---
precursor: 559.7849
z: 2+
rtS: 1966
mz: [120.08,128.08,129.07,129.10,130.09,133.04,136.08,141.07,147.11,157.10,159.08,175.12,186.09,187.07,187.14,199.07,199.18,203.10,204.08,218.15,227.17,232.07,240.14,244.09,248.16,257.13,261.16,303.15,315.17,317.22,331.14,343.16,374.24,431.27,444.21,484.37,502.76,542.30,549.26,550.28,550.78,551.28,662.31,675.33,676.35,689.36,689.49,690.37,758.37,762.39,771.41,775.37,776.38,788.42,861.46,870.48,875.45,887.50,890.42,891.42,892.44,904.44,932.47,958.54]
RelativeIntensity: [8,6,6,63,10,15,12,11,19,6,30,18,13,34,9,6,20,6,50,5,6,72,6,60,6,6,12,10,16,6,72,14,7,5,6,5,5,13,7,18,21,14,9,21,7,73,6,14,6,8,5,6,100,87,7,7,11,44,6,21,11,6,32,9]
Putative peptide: C(cam)AVVGNSGNLK, probability 0.99
Modifications: carbamidomethylation on C1
Molecular formula: C45H79N15O16S
Calculated monoisotopic mass: 1117.5550 Da
Precursor error: +0.2 ppm
Intensity explained: 47%
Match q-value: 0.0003
Peak identities: 147.11 [y1], 374.24 [y3], 689.36 [y7], 788.42 [y8], 887.50 [y9], 958.54 [y10], 232.07 [b2], 331.14 [b3], 129.10 [y1-H2O], 130.09 [y1-NH3], 771.41 [y8-NH3], 133.04 [a1], 204.08 [a2], 303.15 [a3], 550.78 [precursor-H2O²⁺], 551.28 [precursor-NH3²⁺], 157.10 [VG internal]

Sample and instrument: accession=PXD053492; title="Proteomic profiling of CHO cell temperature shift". Taxonomy: Cricetulus griseus. Sample details: strain: CHO-K1 (monoclonal antibody producing); material: cells; medium: SFM-II; treatment: temperature shift to 31 °C. Proteolysis: trypsin. Which instrument and fragmentation? Orbitrap Eclipse and HCD.